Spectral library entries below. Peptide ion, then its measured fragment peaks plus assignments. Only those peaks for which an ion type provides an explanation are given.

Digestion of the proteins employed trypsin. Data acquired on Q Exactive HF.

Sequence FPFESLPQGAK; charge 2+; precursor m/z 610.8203
120.081 97 Imm-F
129.102 82 y1-H2O+
130.086 41 y1-NH3+
147.113 43 y1+
201.124 13 y2-NH3+
217.133 81 a2+
245.128 40 b2+
275.171 27 y3+
283.139 42 internal PQG
330.164 8 internal ESL
354.177 25 internal PQGA
374.173 11 internal PFE
500.282 100 y5+
700.398 16 y7+
829.443 23 y8+
976.509 22 y9+
Confidence in the match: 0.99

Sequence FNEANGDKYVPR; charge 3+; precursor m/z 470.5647
120.081 100 Imm-F
136.076 29 Imm-Y
158.092 6 y1-NH3+
169.133 6 internal VP-CO
175.119 27 y1+
186.123 4 y3++
197.128 4 internal VP
216.098 4 internal NE-CO
244.093 6 internal NE
255.145 7 y2-NH3+
272.171 18 y2+
371.240 7 y3+
534.303 17 y4+
662.397 8 y5+
834.440 6 y7+
931.466 4 y8-NH3+
948.481 4 y8+
Confidence in the match: 0.99